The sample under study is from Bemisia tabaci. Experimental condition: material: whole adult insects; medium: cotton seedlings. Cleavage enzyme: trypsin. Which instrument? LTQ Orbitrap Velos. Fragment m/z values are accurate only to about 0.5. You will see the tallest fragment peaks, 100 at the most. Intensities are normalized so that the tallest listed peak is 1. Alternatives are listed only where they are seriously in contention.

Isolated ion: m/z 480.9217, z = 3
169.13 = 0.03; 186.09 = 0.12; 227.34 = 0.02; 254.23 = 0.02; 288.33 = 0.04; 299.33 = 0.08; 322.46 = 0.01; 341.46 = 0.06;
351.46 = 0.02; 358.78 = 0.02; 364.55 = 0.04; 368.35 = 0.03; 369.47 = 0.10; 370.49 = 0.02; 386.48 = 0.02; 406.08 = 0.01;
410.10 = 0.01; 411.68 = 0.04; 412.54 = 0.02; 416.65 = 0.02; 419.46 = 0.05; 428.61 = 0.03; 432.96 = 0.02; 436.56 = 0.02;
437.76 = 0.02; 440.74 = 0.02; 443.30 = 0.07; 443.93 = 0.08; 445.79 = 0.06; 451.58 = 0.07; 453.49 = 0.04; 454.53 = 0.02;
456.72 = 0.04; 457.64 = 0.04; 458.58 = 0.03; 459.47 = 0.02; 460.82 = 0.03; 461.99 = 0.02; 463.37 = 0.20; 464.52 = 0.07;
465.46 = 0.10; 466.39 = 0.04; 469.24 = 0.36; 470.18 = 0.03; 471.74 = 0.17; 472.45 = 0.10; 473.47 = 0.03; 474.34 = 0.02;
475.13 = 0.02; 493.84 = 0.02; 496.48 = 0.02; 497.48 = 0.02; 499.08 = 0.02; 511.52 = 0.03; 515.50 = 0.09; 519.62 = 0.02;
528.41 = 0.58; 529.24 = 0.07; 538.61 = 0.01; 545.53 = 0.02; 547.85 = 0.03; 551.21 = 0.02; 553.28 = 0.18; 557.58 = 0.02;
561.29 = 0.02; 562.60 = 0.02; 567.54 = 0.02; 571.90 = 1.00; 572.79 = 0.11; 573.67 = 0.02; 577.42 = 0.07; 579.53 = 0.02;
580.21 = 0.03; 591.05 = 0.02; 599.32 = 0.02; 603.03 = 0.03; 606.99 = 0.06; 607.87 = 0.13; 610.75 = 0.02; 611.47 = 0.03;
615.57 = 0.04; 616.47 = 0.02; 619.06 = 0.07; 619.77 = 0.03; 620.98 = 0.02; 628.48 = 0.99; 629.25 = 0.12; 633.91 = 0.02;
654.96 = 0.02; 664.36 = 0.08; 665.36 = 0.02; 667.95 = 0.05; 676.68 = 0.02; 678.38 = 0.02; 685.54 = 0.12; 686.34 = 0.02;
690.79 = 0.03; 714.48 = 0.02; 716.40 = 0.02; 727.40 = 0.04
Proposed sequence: ANLSSLKFEEFR (high, 99%)
Formula: C65H101N17O20
Explained intensity: 41%
Bond coverage: 5 of 11
Order not shown by the fragments: S5-K7, F8-R12
Fragment annotation: 186.09 -> b2; 299.33 -> b3; 528.41 -> y8++; 571.90 -> y9++; 628.48 -> y10++; 685.54 -> y11++; 727.40 -> y5